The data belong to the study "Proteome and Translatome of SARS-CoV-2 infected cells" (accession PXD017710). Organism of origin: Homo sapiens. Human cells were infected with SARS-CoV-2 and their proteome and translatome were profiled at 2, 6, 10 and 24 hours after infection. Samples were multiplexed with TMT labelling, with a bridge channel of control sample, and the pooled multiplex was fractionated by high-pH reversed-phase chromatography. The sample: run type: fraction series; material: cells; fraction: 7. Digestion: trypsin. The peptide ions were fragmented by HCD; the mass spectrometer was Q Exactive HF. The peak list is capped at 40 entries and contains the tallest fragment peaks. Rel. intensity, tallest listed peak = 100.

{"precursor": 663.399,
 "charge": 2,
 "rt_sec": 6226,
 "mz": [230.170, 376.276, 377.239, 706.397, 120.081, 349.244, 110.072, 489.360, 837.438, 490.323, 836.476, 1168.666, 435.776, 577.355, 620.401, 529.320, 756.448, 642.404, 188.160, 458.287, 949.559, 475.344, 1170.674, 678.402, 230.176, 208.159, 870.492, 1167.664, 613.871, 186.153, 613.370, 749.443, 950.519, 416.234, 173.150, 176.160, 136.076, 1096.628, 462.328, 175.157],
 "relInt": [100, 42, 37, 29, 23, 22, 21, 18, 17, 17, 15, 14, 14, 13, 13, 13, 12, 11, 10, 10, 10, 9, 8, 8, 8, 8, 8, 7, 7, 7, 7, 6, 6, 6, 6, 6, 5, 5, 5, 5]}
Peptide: [+229.1629]-FLSEMLK[+229.1629]
Estimated confidence: secure, 99%
PTMs: a TMT 6/10/11-plex tag on the N-terminus and a TMT 6/10/11-plex tag on K7; Chemical formula: C56[13C]8H106N10[15N]2O15S; Share of listed intensity explained: 65%; Bonds covered: 6 of 6; Protein match: Desmoplakin (DSP, P15924); Protein positions: 1016-1022; Protein's organism: Homo sapiens; Residues whose order the peaks leave open: none
Matched peaks:
- y1, 376.276
- y2, 489.360
- y3, 620.401
- y4, 749.443
- y5, 836.476
- y6, 949.559
- b1, 377.239
- b2, 490.323
- b3, 577.355
- b4, 706.397
- b5, 837.438
- b6, 950.519
- a1, 349.244
- a2, 462.328
- a4, 678.402
- Imm-F, 120.081
- tag ion, 230.170